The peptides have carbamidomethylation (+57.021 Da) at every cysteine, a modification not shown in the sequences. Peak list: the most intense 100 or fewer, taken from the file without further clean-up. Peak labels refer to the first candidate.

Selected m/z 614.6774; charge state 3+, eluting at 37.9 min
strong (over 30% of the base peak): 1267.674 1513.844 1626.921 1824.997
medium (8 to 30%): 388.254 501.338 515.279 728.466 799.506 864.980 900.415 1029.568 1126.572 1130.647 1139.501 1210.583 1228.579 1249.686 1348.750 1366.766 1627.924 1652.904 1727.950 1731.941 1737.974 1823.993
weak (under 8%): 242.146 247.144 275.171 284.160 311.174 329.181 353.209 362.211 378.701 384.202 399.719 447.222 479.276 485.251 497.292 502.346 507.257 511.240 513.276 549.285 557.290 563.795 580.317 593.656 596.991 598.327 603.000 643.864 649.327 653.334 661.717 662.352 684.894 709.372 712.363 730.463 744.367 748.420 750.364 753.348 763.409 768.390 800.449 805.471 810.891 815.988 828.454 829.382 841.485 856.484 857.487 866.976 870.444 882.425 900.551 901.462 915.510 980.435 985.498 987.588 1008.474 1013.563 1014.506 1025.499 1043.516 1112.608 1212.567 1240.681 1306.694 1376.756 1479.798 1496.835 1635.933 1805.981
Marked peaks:
FV internal	247.144
y2	275.171
b3-18	311.174
b3	329.181
FVH internal	384.202
y3	388.254
FVHT internal	485.251
y4	501.338
y4 13C	502.346
y6	728.466
y13-18^2+	748.420
y7	799.506
y8	900.551
b9-18	1025.499
b9	1043.516
y10	1130.647
b11-18	1210.583
y11-18	1249.686
y12-18	1348.750
y12	1366.766
y13	1513.844
y14	1626.921
y14 13C	1627.924
y15	1727.950
Best hit: NTIFVHTETANLILQK
Estimated confidence: secure
Formula: C83H136N22O25
Precursor error: +3.1 ppm
Intensity explained: 47%
Bonds covered: 11 of 15
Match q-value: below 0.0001
Protein match: Mannose-1-phosphate guanylyltransferase (GDP) (Fjoh_0355, A5FN33)
Protein positions: 298-313
Protein's organism: Flavobacterium johnsoniae
Stretches of unproven order: V5-H6, T7-E8, N11-L12, Q15-K16

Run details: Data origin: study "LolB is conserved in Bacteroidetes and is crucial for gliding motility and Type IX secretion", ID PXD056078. The material is from Flavobacterium johnsoniae. Proteins were proteolysed with trypsin. Acquisition was done on timsTOF Pro.